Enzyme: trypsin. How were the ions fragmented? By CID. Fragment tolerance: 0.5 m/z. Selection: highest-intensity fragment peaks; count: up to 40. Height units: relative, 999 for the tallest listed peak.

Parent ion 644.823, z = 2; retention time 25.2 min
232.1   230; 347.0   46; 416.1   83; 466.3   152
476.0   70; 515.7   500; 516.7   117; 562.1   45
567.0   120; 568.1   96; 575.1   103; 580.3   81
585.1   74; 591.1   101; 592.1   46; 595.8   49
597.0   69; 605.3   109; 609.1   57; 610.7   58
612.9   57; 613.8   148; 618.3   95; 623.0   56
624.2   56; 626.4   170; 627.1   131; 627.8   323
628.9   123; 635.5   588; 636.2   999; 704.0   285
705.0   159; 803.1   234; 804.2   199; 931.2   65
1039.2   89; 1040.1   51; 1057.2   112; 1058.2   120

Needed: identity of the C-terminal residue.
The residue is arginine (R).

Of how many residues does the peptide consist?
The peptide is 11 residues long.

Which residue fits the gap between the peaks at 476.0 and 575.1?
The gap equals 99.1 and corresponds to valine (V), which has a residue mass of 99.1.

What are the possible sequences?
EEVKVEVEDGR
ID confidence: 0.99

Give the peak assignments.
232.1	y2
347.0	y3
466.3	y8²⁺
476.0	y4
515.7	y9²⁺
567.0	b5-H2O
575.1	y5
580.3	y10²⁺
585.1	b5
635.5	precursor-H2O²⁺
704.0	y6
705.0	y6+i
803.1	y7
931.2	y8
1039.2	b9-H2O
1040.1	b9-H2O+i
1057.2	b9